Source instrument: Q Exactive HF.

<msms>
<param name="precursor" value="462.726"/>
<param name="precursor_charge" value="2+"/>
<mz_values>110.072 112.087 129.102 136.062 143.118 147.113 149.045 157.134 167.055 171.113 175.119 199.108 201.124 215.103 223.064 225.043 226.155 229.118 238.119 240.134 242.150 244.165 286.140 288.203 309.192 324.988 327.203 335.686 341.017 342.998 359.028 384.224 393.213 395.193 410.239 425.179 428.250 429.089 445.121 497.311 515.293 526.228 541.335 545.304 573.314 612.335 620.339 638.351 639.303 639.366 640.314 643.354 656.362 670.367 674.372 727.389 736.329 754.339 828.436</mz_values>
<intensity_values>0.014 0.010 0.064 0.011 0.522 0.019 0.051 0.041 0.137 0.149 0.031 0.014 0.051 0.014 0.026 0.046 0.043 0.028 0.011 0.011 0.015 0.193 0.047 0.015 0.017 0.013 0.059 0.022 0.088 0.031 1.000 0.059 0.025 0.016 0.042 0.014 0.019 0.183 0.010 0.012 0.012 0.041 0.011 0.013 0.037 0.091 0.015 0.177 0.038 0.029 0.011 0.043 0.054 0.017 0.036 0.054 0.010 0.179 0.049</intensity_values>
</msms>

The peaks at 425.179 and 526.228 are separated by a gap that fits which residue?
Delta = 101.049; match: threonine (T) (residue mass 101.048).

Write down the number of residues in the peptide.
Residue count: 8.

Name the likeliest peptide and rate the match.
AVDITT(+79.97)PK (prob. 98%)

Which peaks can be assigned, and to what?
129.102: y(1)-H2O, 143.118: a(2), 147.113: y(1), 171.113: b(2), 226.155: y(2)-H2O, 244.165: y(2), 286.140: b(3), 327.203: y(3)-H3PO4, 425.179: y(3), 428.250: y(4)-H3PO4, 526.228: y(4), 541.335: y(5)-H3PO4, 656.362: y(6)-H3PO4, 736.329: y(6)-H2O, 754.339: y(6)

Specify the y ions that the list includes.
y1, y2, y3, y4 and y6.